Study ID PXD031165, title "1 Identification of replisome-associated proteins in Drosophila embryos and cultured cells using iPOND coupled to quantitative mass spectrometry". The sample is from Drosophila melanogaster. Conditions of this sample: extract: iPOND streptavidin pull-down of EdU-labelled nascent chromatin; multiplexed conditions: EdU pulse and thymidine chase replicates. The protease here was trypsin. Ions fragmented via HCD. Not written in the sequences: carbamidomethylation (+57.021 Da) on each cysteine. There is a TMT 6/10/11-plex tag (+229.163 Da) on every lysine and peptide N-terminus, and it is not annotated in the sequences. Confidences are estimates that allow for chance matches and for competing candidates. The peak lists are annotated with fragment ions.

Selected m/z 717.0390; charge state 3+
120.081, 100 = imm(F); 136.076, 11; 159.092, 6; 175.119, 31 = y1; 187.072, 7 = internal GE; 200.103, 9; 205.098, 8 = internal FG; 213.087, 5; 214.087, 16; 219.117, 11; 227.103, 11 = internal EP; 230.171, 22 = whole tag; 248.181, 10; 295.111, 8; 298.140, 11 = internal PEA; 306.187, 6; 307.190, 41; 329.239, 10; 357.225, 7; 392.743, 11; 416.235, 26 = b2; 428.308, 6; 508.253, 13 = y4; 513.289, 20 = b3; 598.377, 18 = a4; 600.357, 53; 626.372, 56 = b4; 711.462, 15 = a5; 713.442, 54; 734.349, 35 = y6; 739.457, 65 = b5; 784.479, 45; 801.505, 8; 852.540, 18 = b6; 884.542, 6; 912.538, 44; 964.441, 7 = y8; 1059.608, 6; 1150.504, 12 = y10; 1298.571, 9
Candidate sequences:
#1 GEPILIFGETEPEAFDR, 99%
Formula: C95[13C]4H150N21[15N]O31
Share of listed intensity explained: 55%
Bond coverage: 10 of 16
Protein: Pre-mRNA-splicing factor 18 (Prp18, Q9V437)
Protein positions: 87-103
Organism: Drosophila melanogaster